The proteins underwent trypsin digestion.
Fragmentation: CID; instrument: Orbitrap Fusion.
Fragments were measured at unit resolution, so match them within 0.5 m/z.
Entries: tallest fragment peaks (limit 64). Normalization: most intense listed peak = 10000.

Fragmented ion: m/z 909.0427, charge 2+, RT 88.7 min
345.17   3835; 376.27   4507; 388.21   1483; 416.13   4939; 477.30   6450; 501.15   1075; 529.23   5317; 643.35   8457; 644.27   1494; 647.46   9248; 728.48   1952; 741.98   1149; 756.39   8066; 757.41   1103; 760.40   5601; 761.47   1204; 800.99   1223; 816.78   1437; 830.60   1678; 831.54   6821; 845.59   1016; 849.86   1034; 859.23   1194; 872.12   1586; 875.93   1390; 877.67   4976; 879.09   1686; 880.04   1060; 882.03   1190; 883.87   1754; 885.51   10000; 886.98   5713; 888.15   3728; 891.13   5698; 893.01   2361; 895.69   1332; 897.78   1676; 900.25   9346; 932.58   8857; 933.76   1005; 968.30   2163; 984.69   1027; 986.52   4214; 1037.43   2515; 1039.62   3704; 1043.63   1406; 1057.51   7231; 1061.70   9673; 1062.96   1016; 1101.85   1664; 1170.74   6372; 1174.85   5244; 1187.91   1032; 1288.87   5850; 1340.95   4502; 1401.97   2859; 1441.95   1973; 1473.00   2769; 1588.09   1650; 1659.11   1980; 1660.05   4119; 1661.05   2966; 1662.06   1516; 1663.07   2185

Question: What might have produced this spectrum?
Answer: (+229.16)-DALNIETAIK(+42.01)TK(+229.16)
ID confidence: near certain, 99%
Could also be: none

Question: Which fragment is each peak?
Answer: 345.17 = b1, 376.27 = y1, 388.21 = a2, 416.13 = b2, 477.30 = y2, 529.23 = b3, 643.35 = b4, 644.27 = b4 M+1, 647.46 = y3, 728.48 = a5, 756.39 = b5, 757.41 = b5 M+1, 760.40 = y4, 761.47 = y4 M+1, 831.54 = y5, 885.51 = b6, 900.25 = precursor-18^2, 932.58 = y6, 933.76 = y6 M+1, 986.52 = b7, 1043.63 = y7-18, 1057.51 = b8, 1061.70 = y7, 1170.74 = b9, 1174.85 = y8, 1288.87 = y9, 1401.97 = y10, 1473.00 = y11

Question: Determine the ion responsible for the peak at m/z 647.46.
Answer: Peak m/z 647.46 -> y3: the last 3 residues (KTK), charge 1+.

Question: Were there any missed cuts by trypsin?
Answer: None present.

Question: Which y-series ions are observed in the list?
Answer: y1, y2, y3, y4, y5, y6, y7, y8, y9, y10 and y11.

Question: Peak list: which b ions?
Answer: b1, b2, b3, b4, b5, b6, b7, b8 and b9.